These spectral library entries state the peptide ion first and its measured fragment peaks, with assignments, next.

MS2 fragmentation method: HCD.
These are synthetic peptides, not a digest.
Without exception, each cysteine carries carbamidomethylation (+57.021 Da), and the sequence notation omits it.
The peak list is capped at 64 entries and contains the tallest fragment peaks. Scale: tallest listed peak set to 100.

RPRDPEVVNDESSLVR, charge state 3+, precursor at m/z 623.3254
157.109;2% y(1)-H2O, 158.092;1% y(1)-NH3,
175.119;11% y(1), 205.635;2% b(3)²⁺,
227.102;2% int. PE, 227.156;9%,
254.165;2% b(2), 254.635;2% b(4)-NH3²⁺,
257.161;2% y(2)-NH3, 263.148;100% b(4)²⁺,
326.170;2% int. PEV, 362.200;2%,
367.683;2% b(6)-NH3²⁺, 376.195;11% b(6)²⁺,
396.204;1%, 411.732;2%,
417.218;2% b(7)-NH3²⁺, 425.731;4% b(7)²⁺,
428.274;3%, 461.267;3%,
466.241;2% int. PRDP, 474.301;2% y(4),
475.263;5% b(8)²⁺, 508.264;3% b(4)-NH3,
525.289;5% b(4), 532.285;3% b(9)²⁺,
541.297;1%, 561.335;8% y(5),
581.285;2% b(10)-NH3²⁺, 589.799;18% b(10)²⁺,
603.643;2%, 609.318;2%,
611.651;1%, 611.979;2%,
613.330;1%, 617.324;14% prec-H2O³⁺,
617.654;29% prec-NH3³⁺, 654.320;5% b(11)²⁺,
672.349;4% y(12)²⁺, 672.842;2%,
690.379;13% y(6), 692.345;1%,
697.842;1% b(12)²⁺, 727.359;1%,
732.348;3% b(13)-H2O²⁺, 734.357;6% b(6)-NH3,
741.354;5% b(13)²⁺, 783.898;4%,
789.381;2% b(14)-NH3²⁺, 791.404;1%,
797.897;6% b(14)²⁺, 805.409;6% y(7),
807.904;1% y(14)²⁺, 833.428;6% b(7)-NH3,
847.432;4% b(15)²⁺, 856.436;6% y(15)²⁺,
896.449;1%, 902.426;2% y(8)-NH3,
904.960;9%, 919.449;11% y(8),
930.414;1%, 1018.519;5% y(9),
1117.580;3% y(10), 1343.682;22% y(12)
Est. probability: 99%

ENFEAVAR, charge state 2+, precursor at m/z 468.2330
120.081;34% F immonium, 157.061;1%,
175.119;10% y(1), 181.061;3%,
198.087;2%, 199.071;5%,
209.056;6%, 216.098;4% a(2),
226.082;22% b(2)-H2O, 227.066;4% b(2)-NH3,
229.130;3% y(2)-NH3, 234.123;3% int. NF-CO,
244.093;19% b(2), 246.156;36% y(2),
249.123;5% int. FE-CO, 262.119;1% int. NF,
277.118;13% int. FE, 328.129;18%,
337.685;4% y(6)-H2O²⁺, 345.156;13%,
345.225;33% y(3), 346.144;2%,
346.690;8% y(6)²⁺, 348.156;4% int. FEA,
356.124;6%, 373.151;18% b(3)-H2O,
374.145;4%, 377.680;1%,
386.686;2%, 391.162;4% b(3),
411.166;2%, 416.262;100% y(4),
439.162;3%, 441.708;1%,
450.715;3%, 457.172;10%,
459.719;2% prec-NH3²⁺, 474.201;2%,
475.183;3%, 485.167;8%,
502.194;9% b(4)-H2O, 503.190;3%,
510.199;3%, 527.295;11% y(5)-H2O,
538.194;2%, 545.305;62% y(5),
556.204;4%, 573.230;4% b(5)-H2O,
574.225;2%, 674.365;2% y(6)-H2O,
692.373;51% y(6), 702.358;1%,
789.393;1% y(7)-NH3, 806.416;4% y(7),
817.384;2%
Est. probability: 99%

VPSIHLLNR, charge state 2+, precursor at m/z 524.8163
110.071;16% H immonium, 120.081;12%,
129.102;2%, 134.044;2%,
136.075;3%, 147.112;3%,
157.097;8% int. PS-CO, 167.081;11% int. PS-H2O,
169.133;18% a(2), 173.128;8%,
175.119;14% y(1), 185.092;25% int. PS,
185.165;3%, 197.128;14% b(2),
223.155;7% int. IH-CO, 247.129;9%,
249.123;13%, 250.126;14%,
251.150;13% int. IH, 266.150;15% b(3)-H2O,
270.180;2%, 272.135;5% y(2)-NH3,
277.118;12%, 278.121;16%,
280.165;11% int. PSI-H2O, 284.160;12% b(3),
289.162;8% y(2), 298.176;6% int. PSI,
320.170;4% int. SIH-H2O, 326.698;59% y(5)²⁺,
338.182;8% int. SIH, 346.223;3%,
364.235;5% int. IHL, 366.177;3%,
369.250;6%, 379.232;2% b(4)-H2O,
383.239;15% y(6)²⁺, 385.220;3% y(3)-NH3,
402.245;32% y(3), 407.240;5%,
417.751;9% y(7)-H2O²⁺, 426.756;21% y(7)²⁺,
431.747;9%, 435.234;10% int. PSIH,
451.264;6% int. SIHL, 466.277;8% y(8)-H2O²⁺,
466.771;5% y(8)-NH3²⁺, 475.282;100% y(8)²⁺,
498.303;4% y(4)-NH3, 506.312;2%,
515.330;58% y(4), 515.811;3% prec-H2O²⁺,
520.321;2%, 548.318;6% int. PSIHL,
564.351;2%, 635.361;8% y(5)-NH3,
652.388;93% y(5), 765.472;22% y(6),
834.490;3% y(7)-H2O, 835.486;4%,
836.430;2%, 852.504;72% y(7),
862.484;4%, 949.558;24% y(8)
Est. probability: 99%

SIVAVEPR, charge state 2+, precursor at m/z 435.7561
120.081;2%, 128.107;3%,
129.102;2%, 143.118;7% int. VA-CO,
157.134;1%, 171.113;8% int. VA,
173.129;100% a(2), 175.119;5% y(1),
185.165;1%, 201.123;38% b(2),
212.140;1%, 229.118;1% int. VE,
255.145;14% y(2)-NH3, 255.171;1%,
270.181;2% int. VAV, 272.172;51% y(2),
300.191;7% b(3), 366.177;3%,
371.230;2% b(4), 383.207;1% y(3)-H2O,
384.189;1% y(3)-NH3, 401.214;6% y(3),
500.283;27% y(4), 571.320;60% y(5),
653.362;1% y(6)-NH3, 670.389;76% y(6)
Est. probability: 99%

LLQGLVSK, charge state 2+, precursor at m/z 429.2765
129.102;23% y(1)-H2O, 130.087;11% y(1)-NH3,
131.118;6%, 143.118;4% int. GL-CO,
147.113;25% y(1), 168.077;8%,
171.113;9% int. GL, 185.165;4%,
186.087;19% int. QG, 187.108;7% int. VS,
197.129;3%, 199.110;3%,
199.181;100% a(2), 200.140;4%,
215.139;17% y(4)-NH3²⁺, 216.134;17% y(2)-H2O,
225.124;6%, 225.160;2%,
227.176;11% b(2), 228.134;15%,
234.145;81% y(2), 242.150;12% int. LQ,
243.133;8%, 254.149;6%,
258.145;8%, 270.181;10% int. GLV,
271.177;9%, 276.156;7%,
281.161;13%, 282.144;14%,
299.171;83% int. LQG, 307.187;6% y(6)-H2O²⁺,
315.202;4% y(3)-H2O, 327.166;3%,
333.213;37% y(3), 339.166;7%,
341.221;4%, 352.234;8%,
353.218;15%, 357.177;8%,
357.216;3% int. GLVS, 370.245;5%,
380.229;13%, 381.213;7%,
384.261;8% a(4), 389.240;6%,
398.240;9% int. QGLV, 412.256;6% b(4),
446.298;7% y(4), 449.250;4%,
450.236;3%, 467.257;3%,
468.245;6%, 483.329;2%,
485.267;5%, 486.262;3%,
503.323;31% y(5), 596.346;3%,
613.367;16% y(6)-H2O, 614.353;37% y(6)-NH3,
616.367;7%, 631.378;19% y(6),
744.462;9% y(7), 745.439;5%
Est. probability: 99%